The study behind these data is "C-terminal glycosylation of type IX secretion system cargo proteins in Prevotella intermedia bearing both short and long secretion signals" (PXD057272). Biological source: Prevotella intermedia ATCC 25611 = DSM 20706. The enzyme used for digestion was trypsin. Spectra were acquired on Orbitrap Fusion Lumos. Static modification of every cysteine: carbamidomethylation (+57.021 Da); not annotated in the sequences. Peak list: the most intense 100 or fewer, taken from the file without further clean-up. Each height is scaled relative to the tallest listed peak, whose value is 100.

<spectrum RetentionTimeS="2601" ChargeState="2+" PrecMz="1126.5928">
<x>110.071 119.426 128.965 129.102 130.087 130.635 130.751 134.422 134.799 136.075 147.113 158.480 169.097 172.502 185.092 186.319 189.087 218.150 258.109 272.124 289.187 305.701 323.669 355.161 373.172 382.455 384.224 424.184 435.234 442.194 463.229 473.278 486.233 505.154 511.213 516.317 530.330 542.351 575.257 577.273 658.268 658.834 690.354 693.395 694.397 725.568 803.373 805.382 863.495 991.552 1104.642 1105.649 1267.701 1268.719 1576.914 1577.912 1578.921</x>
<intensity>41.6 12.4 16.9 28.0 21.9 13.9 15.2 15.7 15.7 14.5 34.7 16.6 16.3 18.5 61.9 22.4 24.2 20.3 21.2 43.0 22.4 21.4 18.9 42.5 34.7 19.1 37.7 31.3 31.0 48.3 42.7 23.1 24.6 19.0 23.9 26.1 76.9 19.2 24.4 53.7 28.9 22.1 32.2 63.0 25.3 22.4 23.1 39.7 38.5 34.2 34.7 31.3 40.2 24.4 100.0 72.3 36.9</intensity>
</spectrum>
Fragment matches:
1576.91 y14
530.33 y5
1577.91 y14 isotope
693.40 y6
185.09 b2
442.19 b5-H2O
272.12 b3
355.16 b4-H2O
1267.70 y11
863.50 y8
384.22 internal PTGK
1578.92 y14 2nd isotope
147.11 y1
373.17 b4
1104.64 y10
991.55 y9
1105.65 y10 isotope
658.27 b7-H2O
129.10 y1-H2O
694.40 y6 isotope
189.09 internal ST
473.28 internal PVLY
130.09 y1-NH3
136.08 imm Y
Proposed peptide: [Delta:H(2)C(2)]-SASTSSEPVLYIQGIYPTGKK
Estimated confidence: highly likely
Modifications: an acetaldehyde adduct on the N-terminus
Theoretical neutral mass: 2251.1736 Da
Mass error: -1.1 ppm
Explained intensity: 56%
Cleavages seen: 11 of 20
Measured neutral mass: 2251.171 Da
Order not shown by the fragments: S1-A2, S5-E7, P8-L10, G14-I15, P17-K20